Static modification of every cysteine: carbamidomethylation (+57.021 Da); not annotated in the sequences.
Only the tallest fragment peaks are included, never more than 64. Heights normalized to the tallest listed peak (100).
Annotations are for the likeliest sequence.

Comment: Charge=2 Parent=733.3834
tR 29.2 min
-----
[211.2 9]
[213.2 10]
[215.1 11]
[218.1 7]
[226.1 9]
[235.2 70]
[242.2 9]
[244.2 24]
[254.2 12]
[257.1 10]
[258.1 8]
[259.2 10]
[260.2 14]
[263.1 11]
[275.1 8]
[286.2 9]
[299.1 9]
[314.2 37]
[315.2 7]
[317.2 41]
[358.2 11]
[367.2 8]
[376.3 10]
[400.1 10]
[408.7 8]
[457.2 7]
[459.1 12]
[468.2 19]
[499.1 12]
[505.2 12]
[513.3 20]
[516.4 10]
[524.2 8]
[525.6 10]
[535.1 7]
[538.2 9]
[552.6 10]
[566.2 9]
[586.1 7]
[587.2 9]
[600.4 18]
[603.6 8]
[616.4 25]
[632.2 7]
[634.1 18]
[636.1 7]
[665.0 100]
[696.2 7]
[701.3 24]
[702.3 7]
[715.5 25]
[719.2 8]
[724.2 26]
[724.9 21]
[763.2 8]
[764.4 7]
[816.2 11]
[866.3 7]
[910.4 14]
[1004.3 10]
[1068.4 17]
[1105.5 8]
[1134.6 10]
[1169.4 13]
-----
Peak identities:
260.2 y2
317.2 y3
513.3 y5
600.4 y6
910.4 y8
524.2 y9²⁺
1134.6 y10
616.4 y11²⁺
665.0 y12²⁺
235.2 b2
866.3 b7
242.2 y2-H2O
299.1 y3-H2O
218.1 b2-NH3
314.2 b3-H2O
538.2 b5-H2O
724.2 parent-H2O²⁺
Possible identities:
* HPPSHFYSPVGLK (99%)
Modifications: none; Chemical formula: C70H100N18O17; Precursor error: +0.6 ppm; Matched intensity: 45%; Neutral mass: 1464.752 Da; Order not shown by the fragments: F6-Y7, P9-V10, L12-K13

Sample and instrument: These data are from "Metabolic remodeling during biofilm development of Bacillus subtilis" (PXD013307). Sampled organism(s): Bacillus subtilis subsp. subtilis NCIB 3610 = ATCC 6051 = DSM 10. The sample: strain: NCIB 3610; material: pellicle biofilm cells; time: 28 h. Digestion: trypsin. MS2 fragmentation method: HCD. Fragments were measured at unit resolution, so match them within 0.5 m/z.